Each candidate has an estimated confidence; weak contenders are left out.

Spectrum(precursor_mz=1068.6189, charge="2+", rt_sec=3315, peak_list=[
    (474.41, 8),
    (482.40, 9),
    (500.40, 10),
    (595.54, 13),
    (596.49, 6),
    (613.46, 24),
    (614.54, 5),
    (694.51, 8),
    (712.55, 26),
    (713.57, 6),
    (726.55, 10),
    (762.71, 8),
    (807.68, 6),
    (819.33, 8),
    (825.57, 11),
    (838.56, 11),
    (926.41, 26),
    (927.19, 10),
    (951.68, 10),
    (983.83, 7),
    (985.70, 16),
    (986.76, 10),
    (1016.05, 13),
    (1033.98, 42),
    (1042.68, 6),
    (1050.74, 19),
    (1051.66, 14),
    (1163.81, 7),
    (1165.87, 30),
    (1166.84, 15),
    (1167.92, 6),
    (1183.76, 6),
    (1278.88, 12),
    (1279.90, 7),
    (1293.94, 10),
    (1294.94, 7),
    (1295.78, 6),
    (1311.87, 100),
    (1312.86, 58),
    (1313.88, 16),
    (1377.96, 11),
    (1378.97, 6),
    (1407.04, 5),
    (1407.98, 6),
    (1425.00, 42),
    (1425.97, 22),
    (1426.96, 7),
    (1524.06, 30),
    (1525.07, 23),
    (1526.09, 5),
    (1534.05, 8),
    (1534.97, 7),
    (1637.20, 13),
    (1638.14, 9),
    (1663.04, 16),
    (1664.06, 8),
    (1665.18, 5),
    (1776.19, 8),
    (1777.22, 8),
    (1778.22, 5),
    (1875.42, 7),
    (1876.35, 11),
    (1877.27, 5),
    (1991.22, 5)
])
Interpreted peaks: 474.41 y4; 985.70 y8; 1311.87 y11 +PND; 1425.00 y12 +I; 1524.06 y13 +V; 762.71 y13²⁺; 1637.20 y14 +I; 819.33 y14²⁺; 926.41 y16²⁺ +TL; 983.83 y17²⁺ +D; 500.40 b5; 613.46 b6 +I; 712.55 b7 +V; 825.57 b8 +I; 1534.05 b14; 1663.04 b15 +E; 1776.19 b16 +I; 1407.04 y12-H2O; 1407.98 y12-NH3; 482.40 b5-H2O; 595.54 b6-H2O; 694.51 b7-H2O; 807.68 b8-H2O; 614.54 b6+i; 713.57 b7+i; 986.76 y8+i; 1312.86 y11+i; 1425.97 y12+i; 1525.07 y13+i; 1534.97 b14+i; 1638.14 y14+i; 1664.06 b15+i; 1777.22 b16+i
Peptide: AVDTLIVIPNDRILEIVDK (high, 99%)
Mods: none
Monoisotopic mass: 2135.2202 Da
Share of listed intensity explained: 63%
Backbone bonds with an ion: 10 of 18
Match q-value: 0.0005
Source protein: Cell division protein FtsZ (ftsZ, P17865)
Position in protein: 157-175
Species: Bacillus subtilis
Precursor neutral mass: 2135.223 Da
Residues the ladder does not order: A1-V2, T4-L5, P9-D11, R12-L14, V17-K19

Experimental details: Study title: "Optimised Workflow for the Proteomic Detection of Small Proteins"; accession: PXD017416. The specimen is from Bacillus subtilis subsp. subtilis str. 168. Experimental condition: strain: 168 trp+; material: cells (intracellular proteins); extract: Lys-C digest; method: LTQ Orbitrap Elite, CID. Fragmentation technique: CID. Fragment masses are of low resolution, good to about 0.5 m/z.